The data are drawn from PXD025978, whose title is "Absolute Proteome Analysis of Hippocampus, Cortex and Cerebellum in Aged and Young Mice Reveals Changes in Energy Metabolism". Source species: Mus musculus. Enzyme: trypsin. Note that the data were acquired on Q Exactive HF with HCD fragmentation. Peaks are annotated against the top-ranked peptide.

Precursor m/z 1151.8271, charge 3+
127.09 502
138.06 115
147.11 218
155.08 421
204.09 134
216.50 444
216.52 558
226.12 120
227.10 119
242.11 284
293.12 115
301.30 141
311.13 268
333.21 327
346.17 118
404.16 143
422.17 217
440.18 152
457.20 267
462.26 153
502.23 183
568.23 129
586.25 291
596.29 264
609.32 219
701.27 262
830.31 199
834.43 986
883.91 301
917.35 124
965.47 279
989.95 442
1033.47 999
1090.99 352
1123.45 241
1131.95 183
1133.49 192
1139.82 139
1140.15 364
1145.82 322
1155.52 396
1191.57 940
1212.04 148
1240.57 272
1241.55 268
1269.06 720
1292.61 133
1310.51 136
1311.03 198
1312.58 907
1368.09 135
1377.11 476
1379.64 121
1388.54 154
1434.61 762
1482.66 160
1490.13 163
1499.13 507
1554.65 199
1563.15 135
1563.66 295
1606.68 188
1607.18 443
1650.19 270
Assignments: 147.11 -> y1 | 333.21 -> y3 | 462.26 -> y4 | 609.32 -> y5 | 834.43 -> y7 | 965.47 -> y8 | 1191.57 -> y10 | 596.29 -> y10²⁺ | 1292.61 -> y11 | 1379.64 -> y12 | 1482.66 -> y13 | 883.91 -> y16²⁺ | 989.95 -> y18²⁺ | 1033.47 -> y19²⁺ | 1090.99 -> y20²⁺ | 1155.52 -> y21²⁺ | 1212.04 -> y22²⁺ | 1240.57 -> y23²⁺ | 1269.06 -> y24²⁺ | 1312.58 -> y25²⁺ | 1377.11 -> y26²⁺ | 1434.61 -> y27²⁺ | 1499.13 -> y28²⁺ | 1563.15 -> y29²⁺ | 1606.68 -> y30²⁺ | 1650.19 -> y31²⁺ | 155.08 -> b2 | 242.11 -> b3 | 457.20 -> b5 | 586.25 -> b6 | 701.27 -> b7 | 830.31 -> b8 | 917.35 -> b9 | 1388.54 -> b14 | 1131.95 -> b23²⁺ | 1310.51 -> b26²⁺ | 1368.09 -> y26-H2O²⁺ | 1490.13 -> y28-H2O²⁺ | 1554.65 -> y29-NH3²⁺ | 311.13 -> b4-H2O | 440.18 -> b5-NH3 | 568.23 -> b6-H2O | 1123.45 -> b23-NH3²⁺ | 127.09 -> a2 | 1145.82 -> parent-H2O³⁺ | 226.12 -> int. PQ | 227.10 -> int. PE | 502.23 -> int. PQFE | 1563.66 -> y29²⁺ isotope | 1607.18 -> y30²⁺ isotope
Shortlist:
- GPSSQEDESGGLEDSPDRGACSTPEMPQFESVK - 99%
Modified residues: none; Calculated monoisotopic mass: 3452.4620 Da; Precursor error: -0.7 ppm; Bond coverage: 25 of 32; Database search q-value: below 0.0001; From protein: Band 4.1-like protein 1 (Epb41l1, Q9Z2H5); Species: Mus musculus; Neutral mass: 3452.459 Da